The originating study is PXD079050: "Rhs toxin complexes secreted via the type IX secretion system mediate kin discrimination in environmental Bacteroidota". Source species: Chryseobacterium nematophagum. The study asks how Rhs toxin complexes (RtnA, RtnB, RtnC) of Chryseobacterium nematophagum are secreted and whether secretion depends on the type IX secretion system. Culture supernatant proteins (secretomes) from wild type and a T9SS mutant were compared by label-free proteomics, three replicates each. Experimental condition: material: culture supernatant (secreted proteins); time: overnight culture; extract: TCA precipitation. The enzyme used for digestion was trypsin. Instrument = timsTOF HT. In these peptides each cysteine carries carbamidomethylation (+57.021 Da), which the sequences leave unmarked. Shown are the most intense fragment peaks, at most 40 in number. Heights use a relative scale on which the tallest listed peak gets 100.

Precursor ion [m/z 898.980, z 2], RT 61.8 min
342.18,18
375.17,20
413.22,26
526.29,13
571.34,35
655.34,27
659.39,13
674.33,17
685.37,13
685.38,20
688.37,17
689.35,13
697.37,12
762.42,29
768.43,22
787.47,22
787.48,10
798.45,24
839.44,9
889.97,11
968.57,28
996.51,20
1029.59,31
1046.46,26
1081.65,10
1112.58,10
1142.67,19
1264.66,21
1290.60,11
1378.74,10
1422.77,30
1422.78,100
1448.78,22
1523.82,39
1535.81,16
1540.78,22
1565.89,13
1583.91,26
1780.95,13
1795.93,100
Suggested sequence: AAMTPQ(deam)DLGLLNPWLR
Est. probability: 85%
Lower-ranked matches: none of these (15%)
Mods: deamidation on Q6
Chemical formula: C81H129N21O23S
Calculated mass: 1795.9291 Da
Share of listed intensity explained: 24%
Bonds covered: 6 of 15
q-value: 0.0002
Precursor neutral mass: 1795.945 Da
Residues the ladder does not order: A1-M3, P5-D7, G9-L11, P13-R16
Annotation: b4 (375.17), y4 (571.34), y5 (685.38), y13²⁺ (762.42), precursor-H2O²⁺ (889.97), y8 (968.57), y9 (1081.65), y12 (1422.77), y13 (1523.82)